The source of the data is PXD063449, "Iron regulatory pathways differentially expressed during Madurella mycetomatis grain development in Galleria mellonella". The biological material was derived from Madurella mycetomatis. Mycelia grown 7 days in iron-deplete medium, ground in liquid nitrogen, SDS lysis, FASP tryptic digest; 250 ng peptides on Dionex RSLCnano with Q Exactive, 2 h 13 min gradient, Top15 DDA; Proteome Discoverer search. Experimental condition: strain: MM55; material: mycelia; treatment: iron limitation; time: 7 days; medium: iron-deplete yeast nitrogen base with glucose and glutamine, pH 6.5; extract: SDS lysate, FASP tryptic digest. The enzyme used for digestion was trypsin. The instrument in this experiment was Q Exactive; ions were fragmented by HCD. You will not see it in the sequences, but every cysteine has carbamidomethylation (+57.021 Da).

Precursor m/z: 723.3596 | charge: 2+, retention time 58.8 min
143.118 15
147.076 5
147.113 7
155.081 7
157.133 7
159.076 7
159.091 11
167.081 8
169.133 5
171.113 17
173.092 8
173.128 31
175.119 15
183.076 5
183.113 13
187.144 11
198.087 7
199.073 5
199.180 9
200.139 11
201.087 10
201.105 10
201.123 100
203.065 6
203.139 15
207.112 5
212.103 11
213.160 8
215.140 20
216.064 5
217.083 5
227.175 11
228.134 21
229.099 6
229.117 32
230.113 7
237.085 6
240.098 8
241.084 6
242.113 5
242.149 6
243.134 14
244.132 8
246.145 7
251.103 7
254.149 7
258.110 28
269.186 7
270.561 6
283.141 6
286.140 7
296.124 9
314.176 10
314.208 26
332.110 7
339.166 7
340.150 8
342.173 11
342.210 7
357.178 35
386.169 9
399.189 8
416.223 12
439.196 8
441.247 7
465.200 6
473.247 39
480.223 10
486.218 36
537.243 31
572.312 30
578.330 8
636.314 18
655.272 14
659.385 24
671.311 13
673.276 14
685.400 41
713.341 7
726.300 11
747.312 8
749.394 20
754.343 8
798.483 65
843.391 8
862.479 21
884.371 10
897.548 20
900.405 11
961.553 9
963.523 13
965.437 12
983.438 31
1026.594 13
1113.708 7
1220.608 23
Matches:
  VAGGGVDDTAGTIEAL, 90%
Mass error: +0.1 ppm | Cleavages seen: 7 of 15 | Taxon: Madurella mycetomatis | Order not shown by the fragments: V1-A2, D7-A10, T12-E14, A15-L16
Peak labels:
983.438: b12-H2O
228.134: b3
171.113: b2
203.139: y2
143.118: a2
342.173: b5
900.405: b11
200.139: a3
314.176: y3-H2O
754.343: b9-H2O
843.391: b10
441.247: b6